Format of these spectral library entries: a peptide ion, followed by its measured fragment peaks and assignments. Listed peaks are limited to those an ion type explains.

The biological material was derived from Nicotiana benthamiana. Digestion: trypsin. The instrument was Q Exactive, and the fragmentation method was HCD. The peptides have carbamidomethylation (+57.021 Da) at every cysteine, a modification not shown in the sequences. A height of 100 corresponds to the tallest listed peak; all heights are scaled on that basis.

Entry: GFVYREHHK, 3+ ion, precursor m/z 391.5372
177.103 100 "a2"
205.097 14 "b2"
266.161 14 "y2-H2O"
284.172 15 "y2"
419.240 4 "int VYR"
426.217 12 "y6-H2O^2"
435.223 28 "y6^2"
475.751 20 "y7-H2O^2"
484.757 52 "y7^2"
548.284 8 "int VYRE"
558.287 5 "y8^2"
586.273 13 "int YREH"
869.441 4 "y6"
Probability: 0.98